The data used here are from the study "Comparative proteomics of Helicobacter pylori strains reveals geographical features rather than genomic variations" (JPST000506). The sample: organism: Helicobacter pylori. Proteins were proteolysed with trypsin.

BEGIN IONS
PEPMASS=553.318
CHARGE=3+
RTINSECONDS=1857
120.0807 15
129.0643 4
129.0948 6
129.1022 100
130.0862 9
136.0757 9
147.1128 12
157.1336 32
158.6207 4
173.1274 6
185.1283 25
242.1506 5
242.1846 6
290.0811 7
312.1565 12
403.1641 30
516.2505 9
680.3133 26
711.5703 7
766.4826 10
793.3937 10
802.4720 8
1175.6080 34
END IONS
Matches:
1. LAGLKPVSVIC(cam)EIMK (prob. 99%)
Monoisotopic mass: 1656.9307 Da
Intensity explained: 83%
Cleavages seen: 7 of 14
Protein's organism: Helicobacter pylori
Precursor neutral mass: 1656.932 Da
Residues whose order the peaks leave open: L1-A2, L4-K5, P6-S8, C11-M14
Annotation: y(1) 147.1128 | y(5) 680.3133 | y(6) 793.3937 | y(10) 1175.6080 | b(2) 185.1283 | b(3) 242.1506 | b(8) 766.4826 | y(1)-H2O 129.1022 | y(1)-NH3 130.0862 | a(2) 157.1336 | internal AG 129.0643 | internal LK 242.1846 | internal C(cam)E 290.0811 | internal IC(cam)E 403.1641 | internal IC(cam)EI 516.2505